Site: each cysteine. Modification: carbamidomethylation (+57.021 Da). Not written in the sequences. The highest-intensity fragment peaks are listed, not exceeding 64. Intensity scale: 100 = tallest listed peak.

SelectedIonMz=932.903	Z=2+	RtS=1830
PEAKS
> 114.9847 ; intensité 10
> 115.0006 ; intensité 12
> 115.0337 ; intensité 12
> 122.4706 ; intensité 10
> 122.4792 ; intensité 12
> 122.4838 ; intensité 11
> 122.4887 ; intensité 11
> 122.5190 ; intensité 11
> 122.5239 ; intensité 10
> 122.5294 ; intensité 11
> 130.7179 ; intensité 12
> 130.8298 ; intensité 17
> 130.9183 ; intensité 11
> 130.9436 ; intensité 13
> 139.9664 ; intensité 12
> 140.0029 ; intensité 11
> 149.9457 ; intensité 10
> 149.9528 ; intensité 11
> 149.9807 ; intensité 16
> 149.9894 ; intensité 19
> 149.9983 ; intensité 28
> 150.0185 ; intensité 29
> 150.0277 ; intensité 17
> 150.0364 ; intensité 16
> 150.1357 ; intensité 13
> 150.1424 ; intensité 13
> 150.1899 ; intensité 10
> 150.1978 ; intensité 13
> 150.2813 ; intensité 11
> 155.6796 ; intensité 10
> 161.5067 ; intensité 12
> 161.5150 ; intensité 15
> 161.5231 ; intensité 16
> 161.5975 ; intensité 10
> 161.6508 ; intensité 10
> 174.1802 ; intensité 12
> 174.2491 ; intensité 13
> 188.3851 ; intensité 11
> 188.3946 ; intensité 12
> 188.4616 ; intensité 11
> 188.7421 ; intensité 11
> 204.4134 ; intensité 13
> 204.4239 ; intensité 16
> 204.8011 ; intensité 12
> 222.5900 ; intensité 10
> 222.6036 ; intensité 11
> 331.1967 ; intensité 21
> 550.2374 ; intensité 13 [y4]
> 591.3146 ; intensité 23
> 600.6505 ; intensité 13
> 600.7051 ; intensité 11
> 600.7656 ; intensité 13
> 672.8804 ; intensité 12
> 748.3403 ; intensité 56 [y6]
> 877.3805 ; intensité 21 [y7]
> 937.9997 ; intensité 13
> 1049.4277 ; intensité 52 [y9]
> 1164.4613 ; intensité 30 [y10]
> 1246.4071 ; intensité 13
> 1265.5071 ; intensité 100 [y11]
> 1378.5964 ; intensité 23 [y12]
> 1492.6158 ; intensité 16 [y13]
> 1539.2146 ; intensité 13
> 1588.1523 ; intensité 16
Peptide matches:
#1 VGESNLTN(deam)GDEPTQCSR | 99%
Mods: deamidation on N8
Share of listed intensity explained: 30%
Protein match: MMS19 nucleotide excision repair protein homolog (MMS19, Q96T76)
Order not fixed by the main ion series: V1-S4, G9-D10, P12-T13, Q14-R17

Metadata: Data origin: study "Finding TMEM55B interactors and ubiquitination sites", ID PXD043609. Sample species: Homo sapiens. Sample conditions: strain: U2OS; material: cells; genotype: overexpression of TMEM55B-GFP; extract: GFP immunoprecipitation, gel bands. The protease here was trypsin. The measurements used Orbitrap Fusion Lumos as the mass spectrometer and HCD for fragmentation.